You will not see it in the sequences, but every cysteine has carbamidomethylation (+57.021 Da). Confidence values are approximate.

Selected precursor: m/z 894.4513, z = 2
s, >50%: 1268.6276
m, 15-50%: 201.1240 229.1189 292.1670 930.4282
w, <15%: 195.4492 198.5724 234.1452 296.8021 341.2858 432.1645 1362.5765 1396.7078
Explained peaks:
mz,ion
234.1452,y2+ +SK
930.4282,y8+
1268.6276,y11+ +PIQ
1396.7078,y12+ +K
229.1189,b2+ +DI
201.1240,a2+
292.1670,YK internal
Peptide matches:
1. DIYKPIQSYANNFSK (high, 90%)
Monoisotopic mass: 1786.8890 Da
Mass error: -0.5 ppm
Intensity explained: 82%
Cleavages seen: 5 of 14
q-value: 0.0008
Residues the ladder does not order: D1-I2, P5-Q7, S8-F13, S14-K15

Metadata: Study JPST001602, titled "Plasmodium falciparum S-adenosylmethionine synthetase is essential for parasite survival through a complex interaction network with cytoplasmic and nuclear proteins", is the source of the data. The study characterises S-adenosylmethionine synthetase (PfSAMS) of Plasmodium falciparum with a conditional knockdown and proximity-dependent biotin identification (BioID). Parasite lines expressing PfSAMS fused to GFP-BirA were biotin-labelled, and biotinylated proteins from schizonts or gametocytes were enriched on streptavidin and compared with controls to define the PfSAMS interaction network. Sample details: organism: Plasmodium falciparum; strain: NF54; extract: streptavidin pull-down of biotinylated proteins; method: nanoLC-MS/MS Orbitrap Exploris 480 DDA positive mode. Protease for the digest: trypsin. MS/MS fragmentation: HCD.